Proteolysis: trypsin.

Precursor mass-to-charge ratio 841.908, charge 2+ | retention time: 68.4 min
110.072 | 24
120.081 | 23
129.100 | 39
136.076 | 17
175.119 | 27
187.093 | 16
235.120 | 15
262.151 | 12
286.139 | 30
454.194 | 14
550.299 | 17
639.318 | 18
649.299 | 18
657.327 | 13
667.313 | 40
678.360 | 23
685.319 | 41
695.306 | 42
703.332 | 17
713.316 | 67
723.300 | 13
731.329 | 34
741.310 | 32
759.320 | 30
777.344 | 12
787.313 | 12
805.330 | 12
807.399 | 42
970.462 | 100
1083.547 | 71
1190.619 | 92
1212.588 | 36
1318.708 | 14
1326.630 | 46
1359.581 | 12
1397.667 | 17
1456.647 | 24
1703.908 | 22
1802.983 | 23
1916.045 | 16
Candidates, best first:
- GDLANELYEQFLDR (high, 99%)
Mods: none | Chemical formula: C74H111N19O26 | Calculated monoisotopic mass: 1681.7948 Da | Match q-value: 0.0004 | Precursor neutral mass: 1681.801 Da | Residues whose order the peaks leave open: G1-L3, F11-D13
Peak assignments: 120.081 [imm(F)] | 136.076 [imm(Y)] | 175.119 [y1+] | 286.139 [b3+] | 454.194 [b5-NH3+] | 550.299 [y4+] | 678.360 [y5+] | 807.399 [y6+] | 970.462 [y7+] | 1083.547 [y8+] | 1212.588 [y9+] | 1326.630 [y10+] | 1397.667 [y11+]